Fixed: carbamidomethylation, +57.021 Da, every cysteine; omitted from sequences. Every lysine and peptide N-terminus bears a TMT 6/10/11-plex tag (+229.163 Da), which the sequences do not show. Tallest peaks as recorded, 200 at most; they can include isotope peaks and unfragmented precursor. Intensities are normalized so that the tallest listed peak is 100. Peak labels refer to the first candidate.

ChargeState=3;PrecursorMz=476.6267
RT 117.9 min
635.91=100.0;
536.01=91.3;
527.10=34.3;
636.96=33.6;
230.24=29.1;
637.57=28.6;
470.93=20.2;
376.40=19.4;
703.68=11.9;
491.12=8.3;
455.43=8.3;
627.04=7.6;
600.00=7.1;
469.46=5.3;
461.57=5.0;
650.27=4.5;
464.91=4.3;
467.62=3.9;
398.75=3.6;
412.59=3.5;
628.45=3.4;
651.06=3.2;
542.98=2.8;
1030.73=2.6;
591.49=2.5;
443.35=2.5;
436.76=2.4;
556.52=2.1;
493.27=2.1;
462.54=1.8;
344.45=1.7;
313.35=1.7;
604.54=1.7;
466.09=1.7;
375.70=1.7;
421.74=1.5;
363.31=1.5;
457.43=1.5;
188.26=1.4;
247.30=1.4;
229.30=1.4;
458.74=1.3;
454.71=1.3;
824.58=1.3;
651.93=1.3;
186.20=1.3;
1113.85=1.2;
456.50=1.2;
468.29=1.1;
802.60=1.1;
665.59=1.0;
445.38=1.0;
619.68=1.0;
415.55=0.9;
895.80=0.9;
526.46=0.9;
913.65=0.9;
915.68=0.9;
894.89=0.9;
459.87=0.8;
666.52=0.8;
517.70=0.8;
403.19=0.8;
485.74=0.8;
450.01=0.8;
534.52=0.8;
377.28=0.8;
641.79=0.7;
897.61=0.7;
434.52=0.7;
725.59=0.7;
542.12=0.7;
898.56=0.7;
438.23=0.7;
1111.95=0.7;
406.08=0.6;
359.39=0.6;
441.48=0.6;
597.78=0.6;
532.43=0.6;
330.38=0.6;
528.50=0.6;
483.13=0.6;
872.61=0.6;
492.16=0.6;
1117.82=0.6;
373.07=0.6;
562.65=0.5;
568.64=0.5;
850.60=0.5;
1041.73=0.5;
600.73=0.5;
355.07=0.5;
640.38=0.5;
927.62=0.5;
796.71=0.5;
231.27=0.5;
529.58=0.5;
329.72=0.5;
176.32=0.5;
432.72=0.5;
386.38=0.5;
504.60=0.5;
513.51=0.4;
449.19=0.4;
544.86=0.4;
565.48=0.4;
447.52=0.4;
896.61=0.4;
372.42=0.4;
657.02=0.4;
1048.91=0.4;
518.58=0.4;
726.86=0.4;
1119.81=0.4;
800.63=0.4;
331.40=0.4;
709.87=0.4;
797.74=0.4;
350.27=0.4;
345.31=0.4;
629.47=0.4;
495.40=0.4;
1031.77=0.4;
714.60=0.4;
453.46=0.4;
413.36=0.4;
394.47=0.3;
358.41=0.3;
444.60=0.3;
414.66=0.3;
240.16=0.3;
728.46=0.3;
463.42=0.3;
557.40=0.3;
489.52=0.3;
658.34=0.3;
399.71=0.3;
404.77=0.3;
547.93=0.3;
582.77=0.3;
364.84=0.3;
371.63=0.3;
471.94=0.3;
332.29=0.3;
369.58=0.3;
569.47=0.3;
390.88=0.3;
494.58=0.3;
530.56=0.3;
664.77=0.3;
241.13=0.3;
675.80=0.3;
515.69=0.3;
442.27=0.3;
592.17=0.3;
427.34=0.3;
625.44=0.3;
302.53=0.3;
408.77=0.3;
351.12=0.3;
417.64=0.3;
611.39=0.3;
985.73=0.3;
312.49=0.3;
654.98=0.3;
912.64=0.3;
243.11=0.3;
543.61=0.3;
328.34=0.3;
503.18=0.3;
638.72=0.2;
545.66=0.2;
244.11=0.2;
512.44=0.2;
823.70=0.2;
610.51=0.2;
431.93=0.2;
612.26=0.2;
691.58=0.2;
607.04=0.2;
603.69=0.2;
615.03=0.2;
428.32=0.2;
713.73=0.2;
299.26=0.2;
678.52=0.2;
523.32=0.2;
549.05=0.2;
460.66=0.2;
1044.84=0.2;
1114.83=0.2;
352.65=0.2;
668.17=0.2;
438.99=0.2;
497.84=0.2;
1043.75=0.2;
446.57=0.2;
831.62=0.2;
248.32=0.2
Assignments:
y1: 376.40
y5++: 436.76
y6++: 493.27
y7++: 542.98
b2: 443.35
b3: 556.52
b4: 703.68
b7++: 527.10
precursor-H2O+++: 470.93
y1 iso1: 377.28
b3 iso1: 557.40
ID: NVIFVIDK with a sodium ion in place of a proton (+21.982 Da) (unlocalised)
Certainty: 40%

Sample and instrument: The origin of the sample is Mus musculus. Cross-sectional aging study of hearts from genetically diverse Diversity Outbred mice at 6, 12 and 18 months of age, combining transcriptome and TMT proteome data to find age-related changes and genetic loci modulating them. Ten mice of mixed age and sex were labelled per TMT 10-plex batch, and each batch was fractionated. Whole hearts lysed in SDS buffer, reduced/alkylated, methanol/chloroform precipitated, Lys-C/trypsin digested, TMT 10-plex labelled, basic reversed-phase fractionated into 24 fractions, LC-MS/MS on Orbitrap Fusion. Enzymatic digestion was performed using trypsin. Acquisition: CID on Orbitrap Fusion. The fragment scans are low resolution (about ±0.5 m/z).